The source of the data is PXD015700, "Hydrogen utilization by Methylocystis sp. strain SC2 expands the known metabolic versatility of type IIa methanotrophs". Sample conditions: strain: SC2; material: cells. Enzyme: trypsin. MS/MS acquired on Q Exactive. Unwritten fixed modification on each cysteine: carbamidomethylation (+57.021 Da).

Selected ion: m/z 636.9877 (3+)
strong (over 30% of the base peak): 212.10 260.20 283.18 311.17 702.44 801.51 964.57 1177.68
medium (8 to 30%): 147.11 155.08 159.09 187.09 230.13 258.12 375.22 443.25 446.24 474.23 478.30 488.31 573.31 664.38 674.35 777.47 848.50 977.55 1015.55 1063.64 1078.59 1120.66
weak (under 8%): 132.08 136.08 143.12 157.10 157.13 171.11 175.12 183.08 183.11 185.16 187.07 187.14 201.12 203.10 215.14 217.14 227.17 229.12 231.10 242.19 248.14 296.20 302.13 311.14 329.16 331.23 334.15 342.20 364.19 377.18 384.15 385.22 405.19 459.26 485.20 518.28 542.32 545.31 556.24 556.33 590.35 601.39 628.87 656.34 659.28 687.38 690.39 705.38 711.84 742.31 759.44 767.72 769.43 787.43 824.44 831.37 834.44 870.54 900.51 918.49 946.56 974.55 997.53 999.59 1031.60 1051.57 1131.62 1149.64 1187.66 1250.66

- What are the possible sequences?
  AWAGSGETATEALWFALK
Match confidence: very strong
Next best: none in contention

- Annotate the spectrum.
  260.20 y2, 147.11 y1, 258.12 b2, 159.09 imm. W, 664.38 y5, 848.50 y7, 230.13 a2, 977.55 y8, 777.47 y6, 478.30 y4, 1078.59 y9, 331.23 y3, 405.19 WFA internal, 1149.64 y10, 742.31 b8-H2O, 242.19 y2-H2O, 831.37 b9, 659.28 b7, 1131.62 y10-H2O, 518.28 ALWF internal, 302.13 ETA internal, 329.16 b3

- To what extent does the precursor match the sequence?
  Calc. m/z 636.9879, error -0.3 ppm.